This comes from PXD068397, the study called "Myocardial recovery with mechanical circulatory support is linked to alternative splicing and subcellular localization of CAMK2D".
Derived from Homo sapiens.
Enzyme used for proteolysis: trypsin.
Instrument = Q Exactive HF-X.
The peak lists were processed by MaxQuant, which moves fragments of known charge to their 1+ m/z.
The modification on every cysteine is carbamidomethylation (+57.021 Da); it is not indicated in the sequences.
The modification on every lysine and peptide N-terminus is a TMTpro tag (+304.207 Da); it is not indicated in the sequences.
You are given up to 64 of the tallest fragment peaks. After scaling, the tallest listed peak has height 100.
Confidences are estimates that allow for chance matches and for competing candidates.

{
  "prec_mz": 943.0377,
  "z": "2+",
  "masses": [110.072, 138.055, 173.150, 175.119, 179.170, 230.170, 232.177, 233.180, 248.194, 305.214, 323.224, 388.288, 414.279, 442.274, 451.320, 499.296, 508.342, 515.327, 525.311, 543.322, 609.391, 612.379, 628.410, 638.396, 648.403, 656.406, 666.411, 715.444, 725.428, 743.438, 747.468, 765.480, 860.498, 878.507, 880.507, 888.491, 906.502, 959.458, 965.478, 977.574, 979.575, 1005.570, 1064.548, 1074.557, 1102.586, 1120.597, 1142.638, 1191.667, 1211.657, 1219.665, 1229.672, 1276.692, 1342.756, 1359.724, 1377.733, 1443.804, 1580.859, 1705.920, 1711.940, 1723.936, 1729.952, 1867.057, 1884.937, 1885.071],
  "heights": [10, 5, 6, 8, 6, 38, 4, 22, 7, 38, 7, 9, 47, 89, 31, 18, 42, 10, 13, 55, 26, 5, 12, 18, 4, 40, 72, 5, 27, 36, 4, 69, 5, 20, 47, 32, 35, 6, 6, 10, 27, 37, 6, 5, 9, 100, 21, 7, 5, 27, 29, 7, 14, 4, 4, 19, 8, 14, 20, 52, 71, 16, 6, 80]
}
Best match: HTLSYVDVGTGK
Confidence: 0.99
Competing matches: none in contention
Mass error: +0.3 ppm
Backbone bonds with an ion: 11 of 11
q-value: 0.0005
Protein: Succinate dehydrogenase [ubiquinone] flavoprotein subunit, mitochondrial (SDHA, P31040)
Stretches of unproven order: none
Identified fragments: y1 (451.320), y2 (508.342), y3 (609.391), y4 (666.411), y5 (765.480), y6 (880.507), y7 (979.575), y8 (1142.638), y9 (1229.672), y10 (1342.756), y11 (1443.804), b1 (442.274), b2 (543.322), b3 (656.406), b4 (743.438), b5 (906.502), b6 (1005.570), b7 (1120.597), b8 (1219.665), b9 (1276.692), b10 (1377.733), y4-H2O (648.403), y5-H2O (747.468), y9-H2O (1211.657), b2-H2O (525.311), b3-H2O (638.396), b4-H2O (725.428), b5-H2O (888.491), b7-H2O (1102.586), b10-H2O (1359.724), a1 (414.279), a2 (515.327), a3 (628.410), a4 (715.444), a5 (878.507), a6 (977.574), a8 (1191.667), precursor (1885.071), H immonium (110.072), intact tag (305.214)